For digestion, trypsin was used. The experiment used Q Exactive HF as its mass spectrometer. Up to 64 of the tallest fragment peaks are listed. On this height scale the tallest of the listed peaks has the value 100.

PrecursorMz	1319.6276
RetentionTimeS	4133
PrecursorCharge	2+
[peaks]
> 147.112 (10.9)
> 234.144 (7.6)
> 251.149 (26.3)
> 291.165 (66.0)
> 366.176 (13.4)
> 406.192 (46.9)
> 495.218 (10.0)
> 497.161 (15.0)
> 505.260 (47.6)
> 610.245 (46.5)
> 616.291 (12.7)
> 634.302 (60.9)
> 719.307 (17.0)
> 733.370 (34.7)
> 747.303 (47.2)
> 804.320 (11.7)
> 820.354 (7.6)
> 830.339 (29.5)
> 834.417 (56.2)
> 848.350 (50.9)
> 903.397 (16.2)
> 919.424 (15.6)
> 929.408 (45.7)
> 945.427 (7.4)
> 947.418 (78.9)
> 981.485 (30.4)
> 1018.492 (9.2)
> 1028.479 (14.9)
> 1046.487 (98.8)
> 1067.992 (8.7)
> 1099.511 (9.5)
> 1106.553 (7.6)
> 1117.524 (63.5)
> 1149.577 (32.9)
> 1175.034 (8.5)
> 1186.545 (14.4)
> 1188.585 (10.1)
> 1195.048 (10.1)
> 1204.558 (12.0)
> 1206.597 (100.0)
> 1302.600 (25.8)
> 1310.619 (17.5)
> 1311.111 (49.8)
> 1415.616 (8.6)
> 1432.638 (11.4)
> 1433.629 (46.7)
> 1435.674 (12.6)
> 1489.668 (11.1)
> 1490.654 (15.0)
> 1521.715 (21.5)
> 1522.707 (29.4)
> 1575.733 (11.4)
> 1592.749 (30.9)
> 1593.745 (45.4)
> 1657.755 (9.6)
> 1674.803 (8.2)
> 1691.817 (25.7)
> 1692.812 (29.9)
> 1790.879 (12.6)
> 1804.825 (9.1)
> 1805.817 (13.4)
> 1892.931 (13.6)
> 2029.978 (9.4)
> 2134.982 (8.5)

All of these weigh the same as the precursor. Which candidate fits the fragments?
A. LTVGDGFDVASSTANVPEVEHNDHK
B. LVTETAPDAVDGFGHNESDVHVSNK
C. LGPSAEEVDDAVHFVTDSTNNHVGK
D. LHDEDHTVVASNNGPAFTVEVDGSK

Answer: D (LHDEDHTVVASNNGPAFTVEVDGSK). Matched b and y ions by option: 2 for A, 1 for B, 1 for C and 29 for D.

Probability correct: 99%
Fragment ions:
- y12, 1206.597
- b9, 1046.487
- b8, 947.418
- y3, 291.165
- b10, 1117.524
- y6, 634.302
- y8, 834.417
- b7, 848.350
- parent-NH3++, 1311.111
- y5, 505.260
- b6, 747.303
- y4, 406.192
- b5, 610.245
- b8-H2O, 929.408
- y16 13C, 1593.745
- y7, 733.370
- y11, 1149.577
- y16, 1592.749
- y9, 981.485
- y17 13C, 1692.812
- b7-H2O, 830.339
- y15 13C, 1522.707
- b2, 251.149
- y17, 1691.817
- y15, 1521.715
- parent-H2O++, 1310.619
- a6, 719.307
- a8, 919.424
- int. HDED, 497.161
- b9-H2O, 1028.479
- b11-H2O, 1186.545
- b3, 366.176
- b17 13C, 1805.817
- y6-H2O, 616.291
- y18, 1790.879
- b11, 1204.558
- y16-NH3, 1575.733
- b13, 1432.638
- b14, 1489.668
- y1, 147.112
- y12-H2O, 1188.585
- b4, 495.218
- b16, 1657.755
- b10-H2O, 1099.511
- a9, 1018.492
- b17, 1804.825
- b13-NH3, 1415.616
- y17-NH3, 1674.803
- a7, 820.354
- y2, 234.144